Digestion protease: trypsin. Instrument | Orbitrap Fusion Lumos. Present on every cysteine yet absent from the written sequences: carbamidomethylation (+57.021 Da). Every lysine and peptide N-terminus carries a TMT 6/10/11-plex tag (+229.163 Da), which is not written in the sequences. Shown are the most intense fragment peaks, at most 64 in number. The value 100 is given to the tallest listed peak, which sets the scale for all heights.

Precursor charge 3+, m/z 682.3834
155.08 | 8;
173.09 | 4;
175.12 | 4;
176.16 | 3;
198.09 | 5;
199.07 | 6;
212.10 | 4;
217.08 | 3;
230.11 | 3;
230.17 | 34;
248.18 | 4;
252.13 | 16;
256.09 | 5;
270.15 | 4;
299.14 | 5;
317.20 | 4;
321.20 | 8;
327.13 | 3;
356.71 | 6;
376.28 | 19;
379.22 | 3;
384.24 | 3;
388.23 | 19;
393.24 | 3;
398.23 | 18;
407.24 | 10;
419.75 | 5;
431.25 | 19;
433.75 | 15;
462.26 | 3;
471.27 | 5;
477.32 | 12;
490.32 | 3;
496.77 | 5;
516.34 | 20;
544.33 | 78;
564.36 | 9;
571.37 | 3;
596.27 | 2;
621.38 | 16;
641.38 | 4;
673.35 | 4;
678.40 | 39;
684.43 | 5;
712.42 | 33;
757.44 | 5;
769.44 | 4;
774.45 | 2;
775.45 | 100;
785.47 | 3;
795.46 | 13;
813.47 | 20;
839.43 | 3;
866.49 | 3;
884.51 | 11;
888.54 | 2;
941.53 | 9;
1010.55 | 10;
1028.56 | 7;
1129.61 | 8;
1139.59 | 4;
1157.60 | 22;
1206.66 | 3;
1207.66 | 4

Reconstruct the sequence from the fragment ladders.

Precursor m/z 682.3834 at 3+ works out to 2044.128 Da neutral mass.

y ions read from the C-terminal end; the starting point is water plus a proton (19.018):
y1 376.28: +357.26 = K(+229.16)
y2 477.32: +101.04 = T
y3 564.36: +87.04 = S
y4 621.38: +57.02 = G
y5 678.40: +57.02 = G
y6 775.45: +97.05 = P
y7 888.54: +113.09 = L/I
From the final y ion to the whole peptide (MH+): 1156.60 = a gap that this step does not resolve

In the b series, reading runs from the N-terminus and begins at a proton (1.007):
b1 317.20: +316.19 = S with the terminal +229.16
b2 431.25: +114.05 = N
b3 544.33: +113.08 = L/I
b4 641.38: +97.05 = P
b5 712.42: +71.04 = A
b6 813.47: +101.05 = T
b7 884.51: +71.04 = A
b8 941.53: +57.02 = G
b9 1028.56: +87.03 = S
b10 1157.60: +129.04 = E

SNLPATAGSEIPGGSTK matches; calculated mass 2044.121 Da. Caveat: nothing in these steps tells L from I.

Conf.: confident
Matched peaks:
775.45: y6
544.33: b3
678.40: y5
230.17: tag ion
712.42: b5
1157.60: b10
516.34: a3
813.47: b6
388.23: y6^2
431.25: b2
376.28: y1
621.38: y4
252.13: int. PAT-H2O
795.46: b6-H2O
477.32: y2
884.51: b7
1010.55: b9-H2O
941.53: b8
564.36: y3
155.08: int. PG
1129.61: a10
1028.56: b9
199.07: int. SE-H2O
299.14: int. PGGS
684.43: a5
757.44: y6-H2O
1139.59: b10-H2O
641.38: b4
173.09: int. AT
317.20: b1
212.10: int. PGG
270.15: int. PAT
866.49: b7-H2O
230.11: int. TAG
217.08: int. SE
379.22: y6-H2O^2
785.47: a6
888.54: y7